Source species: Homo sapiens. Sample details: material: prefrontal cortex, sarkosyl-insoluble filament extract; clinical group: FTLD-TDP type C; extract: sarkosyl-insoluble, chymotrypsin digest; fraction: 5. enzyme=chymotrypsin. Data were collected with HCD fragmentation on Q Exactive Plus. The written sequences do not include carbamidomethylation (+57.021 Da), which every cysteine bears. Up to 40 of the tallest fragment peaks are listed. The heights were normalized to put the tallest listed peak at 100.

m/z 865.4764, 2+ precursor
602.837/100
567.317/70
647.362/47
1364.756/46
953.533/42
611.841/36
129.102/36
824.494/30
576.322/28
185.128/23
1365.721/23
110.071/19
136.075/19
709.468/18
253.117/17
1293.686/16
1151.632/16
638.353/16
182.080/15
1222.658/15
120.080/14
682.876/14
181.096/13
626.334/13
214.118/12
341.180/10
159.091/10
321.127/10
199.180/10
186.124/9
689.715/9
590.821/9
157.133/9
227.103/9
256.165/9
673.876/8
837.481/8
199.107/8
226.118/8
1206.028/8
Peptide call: NVLRIIN[Deamidated]EPTAAAIAY 99%
PTMs: deamidation on N7
Formula: C78H128N20O24
Theoretical neutral mass: 1728.9410 Da
Mass error: -1.6 ppm
Bonds covered: 10 of 15
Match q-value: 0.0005
Neutral mass: 1728.938 Da
Order not shown by the fragments: N1-V2, L3-I6, P9-T10
Annotated peaks: 136.075 = imm Y | 157.133 = internal AI-CO | 181.096 = internal PT-H2O | 182.080 = y1+ | 185.128 = internal AI | 186.124 = a2+ | 199.107 = internal PT | 214.118 = b2+ | 227.103 = internal EP | 253.117 = y2+ | 256.165 = internal AAI | 341.180 = internal PTAA | 567.317 = b10-H2O++ | 576.322 = b10++ | 602.837 = b11-H2O++ | 611.841 = b11++ | 638.353 = b12-H2O++ | 647.362 = b12++ | 673.876 = b13-H2O++ | 682.876 = b13++ | 709.468 = b6+ | 824.494 = b7+ | 953.533 = b8+ | 1151.632 = b10+ | 1222.658 = b11+ | 1364.756 = b13+